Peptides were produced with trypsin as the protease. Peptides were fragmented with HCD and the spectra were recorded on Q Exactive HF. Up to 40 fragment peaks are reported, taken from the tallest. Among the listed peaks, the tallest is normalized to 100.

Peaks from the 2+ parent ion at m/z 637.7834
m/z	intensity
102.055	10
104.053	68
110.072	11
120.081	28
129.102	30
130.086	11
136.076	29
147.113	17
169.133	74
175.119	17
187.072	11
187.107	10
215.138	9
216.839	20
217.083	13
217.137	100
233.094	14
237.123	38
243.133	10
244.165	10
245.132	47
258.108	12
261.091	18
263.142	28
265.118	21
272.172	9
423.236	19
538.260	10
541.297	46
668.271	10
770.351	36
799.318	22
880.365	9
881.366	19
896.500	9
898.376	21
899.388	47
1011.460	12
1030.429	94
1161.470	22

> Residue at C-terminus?
It is arginine (R).

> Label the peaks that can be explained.
175.119 [y1 +R] | 423.236 [y3 +FT] | 538.260 [y4 +D] | 770.351 [y6 +MT] | 899.388 [y7 +E] | 1030.429 [y8 +M] | 1161.470 [y9 +M] | 245.132 [b2 +IM] | 217.137 [a2] | 217.083 [int. TD] | 233.094 [int. MT] | 261.091 [int. ME] | 102.055 [imm. E] | 104.053 [imm. M] | 120.081 [imm. F]

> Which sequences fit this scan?
IMMEMTDFTR
Match confidence: 0.99

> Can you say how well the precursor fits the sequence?
m/z calculated: 637.7825. Resulting error: +1.4 ppm.